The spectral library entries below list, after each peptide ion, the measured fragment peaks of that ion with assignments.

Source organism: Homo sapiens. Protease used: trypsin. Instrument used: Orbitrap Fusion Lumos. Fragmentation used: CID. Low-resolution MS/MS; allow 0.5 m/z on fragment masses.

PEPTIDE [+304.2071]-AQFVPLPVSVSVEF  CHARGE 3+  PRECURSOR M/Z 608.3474
277.02 22
295.16 11 y2
326.26 12
361.79 11
375.85 100
402.89 10
424.23 8
438.38 19
446.89 46
451.41 62
452.43 10
470.37 13
481.16 33 y4
484.44 13
494.87 32
500.33 9
502.49 13
503.40 49
504.44 38
508.18 16
509.42 8
510.50 8
527.36 20
530.52 16
537.37 8
544.21 9
545.43 9
548.51 11
551.50 14
552.36 27
553.51 40
560.20 8
564.36 9
575.32 13
576.46 10
578.88 13 b8++
580.41 12 y5
583.97 28
587.21 7
590.41 20
591.36 17
593.33 43
594.27 15
595.38 9
596.54 12
597.46 10
599.30 20
599.94 62
614.42 8
623.24 21
624.37 22
627.45 13
647.81 12
650.63 10
651.46 66 b3
652.38 9 b3 13C
655.35 14
661.15 31
662.97 26
670.91 16
672.05 13
675.47 8
677.63 10
679.51 8
680.88 30
686.63 12
687.56 8
696.35 10
697.01 8
704.28 8
705.02 60
706.49 22
713.03 10
713.91 22
714.60 7
715.58 10
721.76 10
722.58 9
750.50 66 b4
751.48 15 b4 13C
752.64 11
756.23 71 b12-H2O++
761.52 15
763.67 15
764.68 10
765.42 16
766.71 12
779.43 24
829.68 40 b13++
840.95 8
863.51 13 y8
892.58 20
905.20 10
908.51 38
909.46 9
960.63 15 b6
1005.65 8
1055.54 10
1073.59 52 y10
1074.57 18 y10 13C
Certainty: 99%

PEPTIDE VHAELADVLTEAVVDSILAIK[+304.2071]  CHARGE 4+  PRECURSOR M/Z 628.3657
282.82 5
418.52 5
450.48 5
451.38 100 y1
452.39 18 y1 13C
475.10 17 b9++ or y6++
500.43 5
516.50 5
521.80 3
525.53 16 b10++
526.43 3
532.62 9 y7++
544.16 4
557.07 4
563.41 3
564.46 41 y2
565.46 11 y2 13C
566.52 4
567.56 3
568.58 4
569.41 3
573.12 4
576.15 9
580.96 18 b11-H2O++
582.11 26 y8++
583.06 5
590.12 16 b11++
590.94 4
593.33 4
599.29 6
600.43 3
603.56 4
608.53 3
610.43 4
611.31 8
612.45 4
613.47 9
614.27 6
616.31 7
616.94 8
617.70 10
618.55 4
619.84 15
635.49 13 y3
636.49 4 y3 13C
644.08 18
649.97 14
650.66 4
661.13 4
665.76 3
666.82 10 y10++
667.65 7
675.14 32 b13++
675.99 8
681.56 8
682.16 8
687.82 34
698.47 5
699.39 3
712.42 6
713.39 4
724.73 20 b14++
725.49 6
731.33 3
732.01 4
736.40 4 b7
737.48 3
748.56 6 y4
749.59 4
750.48 4
769.49 5
773.42 3
775.93 3
782.19 18 y12++ or b15++
783.07 7
793.66 3
794.58 3
807.60 3
811.49 5
815.59 14
816.50 13
817.47 3
825.73 5
835.47 9 b8
836.48 5 b8 13C
864.50 8
865.31 3
873.26 12 b17-H2O++
874.13 6
881.98 5
882.72 4
929.79 5
938.80 7
939.52 3
948.52 6
949.53 4
965.33 11 b19-H2O++
966.09 5
974.35 17 b19++
975.11 15
Certainty: 99%

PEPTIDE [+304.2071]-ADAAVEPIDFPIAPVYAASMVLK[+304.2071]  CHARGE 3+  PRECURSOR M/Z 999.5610
420.29 23
451.39 64 y1
452.38 14 y1 13C
564.47 50 y2
565.39 16 y2 13C
663.54 31 y3
664.46 11 y3 13C
667.59 12
692.48 10
732.50 23 b5
733.47 13 b5 13C
790.33 14
794.58 13 y4
795.62 9
808.64 12
833.28 23
861.51 52 b6
862.50 27 b6 13C
881.57 20 y5
882.63 9 y5 13C
906.66 13
933.74 10
952.69 10 y6
957.56 10
960.70 15
965.55 10
973.01 10
974.13 10
977.98 9
978.90 20
980.02 15
982.74 15
983.77 17
984.83 9
986.89 10
987.76 13 b16++
1023.69 18 y7
1024.79 11 y7 13C
1031.65 10
1052.80 9
1054.61 11
1059.24 26
1060.13 10
1064.21 11
1069.33 15
1071.62 19 b8
1072.84 11
1079.74 9
1084.61 9
1088.97 9
1093.54 16
1100.46 10
1101.76 16
1102.68 17
1108.84 9
1110.61 11
1122.29 10
1124.90 13
1128.58 11
1130.06 10
1145.55 11
1146.94 9
1149.98 9
1153.18 10
1157.82 10
1159.28 51
1164.66 9
1166.71 9
1168.86 9
1171.80 13
1176.69 10
1181.17 11
1183.47 13
1186.64 19 b9 or y8
1187.63 15
1189.20 11
1214.73 13
1216.93 16
1217.81 100
1218.72 14
1236.56 10
1266.71 9
1274.08 40 b22++
1274.86 32
1279.57 9
1281.30 10
1333.68 50 b10
1334.68 51 b10 13C
1335.69 13
1382.85 24 y10
1383.85 25 y10 13C
1543.83 12 b12
1544.75 16
1578.90 17
1579.90 53
1580.92 12
1614.89 34 b13
1615.89 39 b13 13C
1616.78 15
1664.94 10
Certainty: 99%

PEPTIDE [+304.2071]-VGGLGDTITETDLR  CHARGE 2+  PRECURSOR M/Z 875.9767
288.21 29 y2
376.33 9 a1
404.30 26 b1
451.40 20
452.35 7
504.30 7 y4
518.28 15 b3
548.39 8
564.37 7
631.40 7 b4
632.50 8
651.69 6
676.38 7
704.35 8
732.54 96
733.48 17
734.42 6
736.28 6
739.37 7
745.71 7
769.52 6
775.35 12
791.86 6
793.56 9
794.50 7
797.67 10
801.95 6
803.45 27 b6
804.56 10 b6 13C
817.45 6
818.65 8
821.01 8
825.93 6
826.81 11
832.80 6
838.92 8
839.70 7
842.40 8
843.71 23
844.55 16
846.70 6
847.66 9
848.87 13
849.76 8
851.38 7
853.98 34
855.18 65
857.82 8
858.51 32
859.55 14
860.54 9
861.49 14
864.24 8
865.23 12
867.11 46 precursor-H2O++
867.98 11
896.23 8
904.58 15 b7
925.98 7
948.52 36 y8
949.41 10 y8 13C
975.47 8
976.52 6
999.50 6 b8-H2O
1002.59 7
1012.44 14
1017.47 12 b8
1019.54 100
1020.52 22
1021.68 8
1028.19 6
1031.51 6
1047.63 6
1103.56 7 y10-NH3
1104.57 6 y10-NH3 13C
1116.37 6
1118.54 9 b9
1120.52 9 y10
1203.82 7
1233.54 20 y11
1234.65 12 y11 13C
1235.77 13
1247.71 10 b10
1300.65 17
1347.70 40 y13
1348.62 24 y13 13C
1463.71 51 b12
1464.72 24 b12 13C
1521.78 11
1522.98 7
1577.82 10
1589.88 17
1590.78 38
1591.81 29
1592.87 11
1593.88 19
1594.86 30
1595.86 47
1596.83 40
1597.90 15
Certainty: 99%

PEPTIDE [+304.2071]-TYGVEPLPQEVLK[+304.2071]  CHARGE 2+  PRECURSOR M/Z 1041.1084
451.34 55 y1
564.40 22 y2
626.43 24 b3
663.53 19 y3
676.46 22
697.48 22 a4
725.49 34 b4
836.57 21
847.43 44
848.39 19
854.46 100 b5
855.40 34 b5 13C
876.62 15
884.63 16
889.08 34
926.47 21
933.41 18 b6-H2O
939.65 21
941.58 23
945.38 17
951.44 25 b6
964.57 33
965.39 19
970.19 18
977.48 15
979.20 17
983.75 39
984.63 79
987.46 33
988.18 21
990.78 22
991.72 31
995.22 40
998.30 49
999.38 27
1000.37 23
1001.21 30
1002.25 35
1003.19 45
1004.37 20
1005.36 49
1007.41 20
1008.04 77
1009.21 86
1010.23 49
1011.43 33
1012.15 19
1014.30 23
1015.52 29
1016.51 24
1017.65 91 y6
1018.95 95
1020.20 50
1021.39 39
1023.53 49
1024.59 23
1025.57 38
1027.10 29
1029.13 39
1032.31 76 precursor-H2O++
1064.63 47 b7
1065.59 18 b7 13C
1090.67 29
1093.60 15
1120.32 20
1129.33 32
1130.70 15 y7
1142.38 20
1143.32 17
1148.51 24
1189.95 17
1195.25 26
1226.61 15
1227.77 87 y8
1228.84 41 y8 13C
1230.26 15
1233.65 15
1243.03 19
1261.91 19
1334.74 21
1335.80 29
1356.87 31 y9
1402.53 16
1418.73 18 b10
1474.97 18
1482.53 16
1483.52 18
1484.50 15
1513.78 18
1517.75 26 b11
1630.82 43 b12
1631.85 28 b12 13C
1919.94 28
1921.02 45
1922.06 26
1923.09 25
1925.01 31
1926.02 40
1926.98 35
1927.88 17
Certainty: 99%